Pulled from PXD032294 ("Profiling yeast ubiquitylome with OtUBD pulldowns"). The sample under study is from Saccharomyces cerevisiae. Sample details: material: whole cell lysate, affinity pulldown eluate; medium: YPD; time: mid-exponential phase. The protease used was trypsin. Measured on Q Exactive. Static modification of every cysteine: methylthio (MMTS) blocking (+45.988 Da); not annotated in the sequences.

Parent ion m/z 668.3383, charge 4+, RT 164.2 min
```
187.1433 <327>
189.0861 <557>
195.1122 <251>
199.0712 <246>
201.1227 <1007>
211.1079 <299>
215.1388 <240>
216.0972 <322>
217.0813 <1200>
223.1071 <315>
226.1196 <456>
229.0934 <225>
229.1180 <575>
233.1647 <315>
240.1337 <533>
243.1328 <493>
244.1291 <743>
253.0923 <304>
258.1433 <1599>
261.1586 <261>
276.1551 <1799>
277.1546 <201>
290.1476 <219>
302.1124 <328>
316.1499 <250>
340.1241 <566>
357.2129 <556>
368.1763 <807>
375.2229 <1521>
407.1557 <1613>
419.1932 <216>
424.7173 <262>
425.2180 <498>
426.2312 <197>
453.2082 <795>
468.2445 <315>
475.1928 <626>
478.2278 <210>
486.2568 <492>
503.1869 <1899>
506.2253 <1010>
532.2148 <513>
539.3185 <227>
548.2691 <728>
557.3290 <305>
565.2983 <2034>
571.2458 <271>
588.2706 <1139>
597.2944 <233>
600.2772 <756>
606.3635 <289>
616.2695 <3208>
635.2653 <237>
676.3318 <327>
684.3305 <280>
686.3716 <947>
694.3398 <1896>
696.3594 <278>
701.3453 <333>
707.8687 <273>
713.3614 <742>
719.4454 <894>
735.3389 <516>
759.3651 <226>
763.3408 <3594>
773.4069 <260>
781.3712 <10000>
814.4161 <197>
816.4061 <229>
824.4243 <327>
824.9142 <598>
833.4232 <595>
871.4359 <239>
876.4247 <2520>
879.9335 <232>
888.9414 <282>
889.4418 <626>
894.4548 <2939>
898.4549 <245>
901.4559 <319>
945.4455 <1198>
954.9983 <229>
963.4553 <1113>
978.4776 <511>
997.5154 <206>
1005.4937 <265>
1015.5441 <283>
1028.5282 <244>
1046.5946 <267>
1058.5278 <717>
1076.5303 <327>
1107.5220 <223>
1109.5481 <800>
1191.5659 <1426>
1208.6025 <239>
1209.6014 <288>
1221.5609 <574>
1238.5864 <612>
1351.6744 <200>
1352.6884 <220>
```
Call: YSDHIFLSLDKLESQISEW[Trp->Kynurenin]VEK, probable
Mods: oxidation to kynurenine on W19; Matched intensity: 76%; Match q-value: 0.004; Protein match: Methionine--tRNA ligase, cytoplasmic (MES1, P00958); Position in protein: 378-399; Residues the ladder does not order: Y1-H4, E21-K22
Interpreted peaks: 189.0861 = int(ES-CO), 199.0712 = int(ES-H2O), 201.1227 = int(LS), 215.1388 = int(LE-CO), 216.0972 = int(SQ), 217.0813 = int(ES), 223.1071 = a2, 229.1180 = int(LD), 233.1647 = int(IF-CO), 243.1328 = int(LE), 244.1291 = int(DK), 253.0923 = int(DH), 258.1433 = y2-H2O, 261.1586 = int(IF), 276.1551 = y2, 290.1476 = int(W[Trp->Kynurenin]V), 316.1499 = int(SLD), 340.1241 = int(SDH), 357.2129 = y3-H2O, 375.2229 = y3, 407.1557 = int(SEW[Trp->Kynurenin]), 419.1932 = int(EW[Trp->Kynurenin]V), 453.2082 = int(SDHI), 475.1928 = a4, 486.2568 = int(DKLE), 503.1869 = b4, 506.2253 = int(SEW[Trp->Kynurenin]V), 548.2691 = y4-NH3, 565.2983 = y4, 616.2695 = b5, 694.3398 = y5, 707.8687 = b12-H2O++, 763.3408 = b6, 781.3712 = y6, 816.4061 = b14-NH3++, 824.9142 = b14++, 876.4247 = b7, 879.9335 = b15-H2O++, 888.9414 = b15++, 889.4418 = y15-NH3++, 894.4548 = y7, 945.4455 = b8-H2O, 963.4553 = b8, 1005.4937 = y8-NH3, 1058.5278 = b9-H2O, 1076.5303 = b9, 1109.5481 = y9, 1191.5659 = b10, 1221.5609 = y10-NH3, 1238.5864 = y10, 1351.6744 = y11, 1352.6884 = y11 M+1